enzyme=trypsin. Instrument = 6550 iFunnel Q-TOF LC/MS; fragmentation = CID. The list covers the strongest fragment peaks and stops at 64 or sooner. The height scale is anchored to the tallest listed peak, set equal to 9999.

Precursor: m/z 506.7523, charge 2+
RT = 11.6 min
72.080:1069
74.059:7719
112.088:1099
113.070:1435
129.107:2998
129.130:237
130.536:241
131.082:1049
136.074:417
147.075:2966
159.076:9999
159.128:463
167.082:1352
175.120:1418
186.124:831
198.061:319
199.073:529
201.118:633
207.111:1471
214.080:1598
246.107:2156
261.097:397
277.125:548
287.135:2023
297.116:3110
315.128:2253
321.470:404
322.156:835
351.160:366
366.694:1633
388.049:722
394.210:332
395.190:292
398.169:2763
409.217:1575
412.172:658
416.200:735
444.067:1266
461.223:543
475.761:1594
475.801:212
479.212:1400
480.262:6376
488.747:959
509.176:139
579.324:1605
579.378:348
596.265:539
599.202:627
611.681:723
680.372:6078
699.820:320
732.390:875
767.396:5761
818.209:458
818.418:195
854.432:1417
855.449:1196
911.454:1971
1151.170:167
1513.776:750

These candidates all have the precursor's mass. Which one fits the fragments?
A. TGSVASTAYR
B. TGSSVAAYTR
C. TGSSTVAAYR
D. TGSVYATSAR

Candidate C.

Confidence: probable, 90%
Matched peaks: immonium V 72.080; a1 74.059; immonium R-17 112.088; a2 131.082; immonium Y 136.074; b2 159.076; y1 175.120; b3 246.107; b4-18 315.128; y3 409.217; y4 480.262; y5 579.324; y6 680.372; y7 767.396; y8 854.432; y9 911.454